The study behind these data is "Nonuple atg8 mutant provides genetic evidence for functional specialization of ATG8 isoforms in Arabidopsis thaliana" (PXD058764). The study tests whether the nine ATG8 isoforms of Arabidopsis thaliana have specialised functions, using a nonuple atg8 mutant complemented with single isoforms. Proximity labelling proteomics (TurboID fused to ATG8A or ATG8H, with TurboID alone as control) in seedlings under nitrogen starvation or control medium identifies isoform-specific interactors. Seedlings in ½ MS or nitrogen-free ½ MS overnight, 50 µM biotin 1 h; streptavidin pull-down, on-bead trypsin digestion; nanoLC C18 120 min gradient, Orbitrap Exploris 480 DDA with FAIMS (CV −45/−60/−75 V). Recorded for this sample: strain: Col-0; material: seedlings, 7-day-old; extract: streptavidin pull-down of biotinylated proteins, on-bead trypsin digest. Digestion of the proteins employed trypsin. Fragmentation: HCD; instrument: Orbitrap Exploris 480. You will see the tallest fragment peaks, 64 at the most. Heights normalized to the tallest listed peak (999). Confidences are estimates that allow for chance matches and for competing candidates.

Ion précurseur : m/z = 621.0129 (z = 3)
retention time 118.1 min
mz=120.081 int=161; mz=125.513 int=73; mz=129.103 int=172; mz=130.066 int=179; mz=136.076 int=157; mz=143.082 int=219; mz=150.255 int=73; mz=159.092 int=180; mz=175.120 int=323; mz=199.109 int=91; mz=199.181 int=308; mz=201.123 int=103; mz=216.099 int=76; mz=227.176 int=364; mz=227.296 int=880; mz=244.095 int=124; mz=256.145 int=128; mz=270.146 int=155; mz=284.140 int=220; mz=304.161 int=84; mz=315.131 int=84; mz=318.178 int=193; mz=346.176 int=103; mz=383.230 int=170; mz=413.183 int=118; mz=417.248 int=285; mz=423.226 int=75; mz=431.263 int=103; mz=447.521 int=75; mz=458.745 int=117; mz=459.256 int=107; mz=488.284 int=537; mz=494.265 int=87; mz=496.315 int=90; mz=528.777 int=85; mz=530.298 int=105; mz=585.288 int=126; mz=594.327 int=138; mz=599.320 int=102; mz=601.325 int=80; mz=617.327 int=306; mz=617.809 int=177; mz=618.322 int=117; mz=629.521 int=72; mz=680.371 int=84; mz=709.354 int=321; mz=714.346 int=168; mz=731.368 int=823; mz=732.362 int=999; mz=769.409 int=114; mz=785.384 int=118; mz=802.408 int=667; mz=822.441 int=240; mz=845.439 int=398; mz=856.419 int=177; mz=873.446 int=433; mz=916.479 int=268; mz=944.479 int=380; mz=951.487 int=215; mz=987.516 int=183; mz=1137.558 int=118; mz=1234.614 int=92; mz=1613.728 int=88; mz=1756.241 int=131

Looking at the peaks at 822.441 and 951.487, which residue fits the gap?
For a gap of 129.046, the match is glutamate (E), with residue mass 129.043.

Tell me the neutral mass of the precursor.
The calculation (m/z − 1.00728) × 3 returns 1860.017 Da.

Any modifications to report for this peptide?
No modification to report.

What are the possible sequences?
ILISSLPWEIDYLGNK (0.90)

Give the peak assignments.
m/z 318.18: y_3
m/z 431.26: y_4
m/z 594.33: y_5
m/z 709.35: y_6
m/z 822.44: y_7
m/z 951.49: y_8
m/z 1137.56: y_9
m/z 1234.61: y_10
m/z 617.81: y_10^2+
m/z 227.18: b_2
m/z 129.10: y_1-18
m/z 346.18: y_6-18^2+
m/z 496.32: b_5-18
m/z 199.18: a_2
m/z 413.18: internal-PWE
m/z 136.08: imm Y
m/z 159.09: imm W

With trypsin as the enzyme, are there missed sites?
It has none.

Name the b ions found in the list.
b2.

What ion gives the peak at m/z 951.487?
m/z 951.487 is y_8: the last 8 residues (EIDYLGNK), charge 1+.